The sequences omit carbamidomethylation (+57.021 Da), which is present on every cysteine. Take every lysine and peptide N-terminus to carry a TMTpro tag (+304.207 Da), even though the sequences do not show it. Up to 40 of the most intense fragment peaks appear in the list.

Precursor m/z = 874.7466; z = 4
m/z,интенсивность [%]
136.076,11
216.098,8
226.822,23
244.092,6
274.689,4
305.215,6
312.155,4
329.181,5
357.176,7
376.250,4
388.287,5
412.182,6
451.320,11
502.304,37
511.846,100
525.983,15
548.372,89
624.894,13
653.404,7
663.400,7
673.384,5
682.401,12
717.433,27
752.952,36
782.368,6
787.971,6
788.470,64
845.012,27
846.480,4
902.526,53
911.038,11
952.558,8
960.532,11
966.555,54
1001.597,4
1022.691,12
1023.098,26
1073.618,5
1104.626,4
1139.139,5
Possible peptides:
- ATLKPEGQAALDQLYSQLSN[Ammonia-loss]LDPK (medium, 70%)
- another sequence or form (very low, 30%)
Assigned peaks:
451.320: y1
548.372: y2
274.689: y2++
663.400: y3
960.532: y6
1073.618: y7
376.250: b1
1022.691: b4
511.846: b4++
624.894: b6++
653.404: b7++
717.433: b8++
752.952: b9++
788.470: b10++
845.012: b11++
902.526: b12++
966.555: b13++
1023.098: b14++
1104.626: b15++
1139.139: b16-H2O++
216.098: SQ internal
244.092: DQ internal
329.181: SQL internal
357.176: LDQ internal
412.182: PEGQ internal
136.076: imm Y
305.215: whole tag

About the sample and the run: The proteins had been digested by trypsin. The mass spectrometer used for acquisition was Orbitrap Fusion Lumos.